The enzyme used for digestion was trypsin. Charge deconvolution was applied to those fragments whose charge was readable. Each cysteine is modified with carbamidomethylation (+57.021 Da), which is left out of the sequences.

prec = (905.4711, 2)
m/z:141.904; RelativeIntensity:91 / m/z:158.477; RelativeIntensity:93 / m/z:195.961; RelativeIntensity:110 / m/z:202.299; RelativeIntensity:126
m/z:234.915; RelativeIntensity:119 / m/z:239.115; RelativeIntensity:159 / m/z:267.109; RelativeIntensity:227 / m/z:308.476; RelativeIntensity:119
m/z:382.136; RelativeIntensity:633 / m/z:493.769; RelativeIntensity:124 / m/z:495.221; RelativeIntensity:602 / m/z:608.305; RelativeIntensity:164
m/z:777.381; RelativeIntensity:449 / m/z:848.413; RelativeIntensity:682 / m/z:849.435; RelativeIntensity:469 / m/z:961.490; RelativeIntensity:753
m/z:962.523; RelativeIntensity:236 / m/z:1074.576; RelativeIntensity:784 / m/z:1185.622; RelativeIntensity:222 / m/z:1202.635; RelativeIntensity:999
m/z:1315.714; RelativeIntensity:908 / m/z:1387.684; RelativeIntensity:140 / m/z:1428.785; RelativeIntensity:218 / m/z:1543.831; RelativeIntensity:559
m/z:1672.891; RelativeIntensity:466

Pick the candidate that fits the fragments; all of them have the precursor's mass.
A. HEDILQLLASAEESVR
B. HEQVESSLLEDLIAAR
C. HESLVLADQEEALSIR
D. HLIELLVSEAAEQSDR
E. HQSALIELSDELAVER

The answer is A.

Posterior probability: 99%
Peaks accounted for:
239.12 a2
267.11 b2
382.14 b3
495.22 b4
608.31 b5
777.38 y7
848.41 y8
849.44 b7
961.49 y9
962.52 b8
1074.58 y10
1185.62 y11-NH3
1202.64 y11
1315.71 y12
1428.79 y13
1543.83 y14
1672.89 y15